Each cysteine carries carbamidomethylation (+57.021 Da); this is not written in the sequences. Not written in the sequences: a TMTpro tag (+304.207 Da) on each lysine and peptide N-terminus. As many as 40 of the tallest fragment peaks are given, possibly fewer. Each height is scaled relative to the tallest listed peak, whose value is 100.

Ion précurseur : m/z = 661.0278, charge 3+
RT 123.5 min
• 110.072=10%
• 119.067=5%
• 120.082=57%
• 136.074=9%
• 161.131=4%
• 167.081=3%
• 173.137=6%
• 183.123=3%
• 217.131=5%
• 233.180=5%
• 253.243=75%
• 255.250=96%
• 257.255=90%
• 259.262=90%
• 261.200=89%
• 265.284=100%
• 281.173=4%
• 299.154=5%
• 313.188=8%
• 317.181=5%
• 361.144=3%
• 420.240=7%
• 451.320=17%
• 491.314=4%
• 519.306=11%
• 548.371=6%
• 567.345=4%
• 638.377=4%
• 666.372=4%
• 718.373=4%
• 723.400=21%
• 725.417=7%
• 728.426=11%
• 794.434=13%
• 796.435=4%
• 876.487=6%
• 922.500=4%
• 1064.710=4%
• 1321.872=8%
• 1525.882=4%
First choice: DVFGAQSPFGGYK, very likely
Modified residues: only the fixed ones
Monoisotopic mass: 1980.0602 Da
Explained intensity: 20%
Bonds covered: 8 of 12
Precursor neutral mass: 1980.062 Da
Peptide ends: one end was not made by the enzyme
Stretches of unproven order: S7-F9, G10-Y12
Explained peaks: 120.082 Imm-F | 136.074 Imm-Y | 420.240 b1 | 451.320 y1 | 491.314 a2 | 519.306 b2 | 638.377 a3 | 666.372 b3 | 723.400 b4 | 728.426 y4 | 794.434 b5 | 922.500 b6

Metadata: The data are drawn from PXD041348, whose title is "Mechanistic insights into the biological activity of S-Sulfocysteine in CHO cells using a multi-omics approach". Species sampled: Cricetulus griseus. Recorded for this sample: run type: fraction series; strain: CHO-K1 GS; material: cells; extract: tryptic peptides, high pH reversed-phase fraction; fraction: fraction 4. Protease: trypsin. Recorded on timsTOF Pro.